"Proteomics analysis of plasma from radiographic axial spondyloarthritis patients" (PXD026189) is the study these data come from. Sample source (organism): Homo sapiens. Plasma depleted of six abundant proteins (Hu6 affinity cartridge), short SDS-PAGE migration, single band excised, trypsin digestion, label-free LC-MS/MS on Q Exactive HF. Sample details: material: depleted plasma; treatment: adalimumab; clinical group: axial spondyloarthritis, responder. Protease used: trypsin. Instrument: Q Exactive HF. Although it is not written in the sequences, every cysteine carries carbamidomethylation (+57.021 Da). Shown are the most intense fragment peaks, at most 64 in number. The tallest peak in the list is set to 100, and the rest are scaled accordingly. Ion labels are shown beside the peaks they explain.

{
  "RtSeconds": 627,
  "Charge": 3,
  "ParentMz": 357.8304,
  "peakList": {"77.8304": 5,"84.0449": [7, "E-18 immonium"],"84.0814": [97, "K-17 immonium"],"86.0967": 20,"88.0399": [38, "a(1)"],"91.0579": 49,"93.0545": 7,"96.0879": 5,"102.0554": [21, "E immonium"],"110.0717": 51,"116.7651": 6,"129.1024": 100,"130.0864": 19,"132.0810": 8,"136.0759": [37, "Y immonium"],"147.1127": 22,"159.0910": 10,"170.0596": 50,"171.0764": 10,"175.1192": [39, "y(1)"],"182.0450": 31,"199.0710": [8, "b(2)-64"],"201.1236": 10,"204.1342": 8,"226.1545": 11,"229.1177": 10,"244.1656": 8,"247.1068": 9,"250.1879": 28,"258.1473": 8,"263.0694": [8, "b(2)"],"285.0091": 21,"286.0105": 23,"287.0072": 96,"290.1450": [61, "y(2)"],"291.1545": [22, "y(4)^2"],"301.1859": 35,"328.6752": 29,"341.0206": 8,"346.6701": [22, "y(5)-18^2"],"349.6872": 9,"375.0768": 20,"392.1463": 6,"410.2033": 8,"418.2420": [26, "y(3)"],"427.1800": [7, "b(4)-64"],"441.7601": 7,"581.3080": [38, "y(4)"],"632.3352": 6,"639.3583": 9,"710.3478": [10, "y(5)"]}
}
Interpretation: DM[Oxidation]VEYKDR, 99%
Modifications: oxidation on M2; Elemental formula: C44H70N12O17S; Monoisotopic mass: 1070.4703 Da; Precursor mass error: -0.8 ppm; Intensity explained: 37%; Backbone bonds with an ion: 6 of 7; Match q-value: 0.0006; Neutral mass: 1070.469 Da; Residues the ladder does not order: D1-M2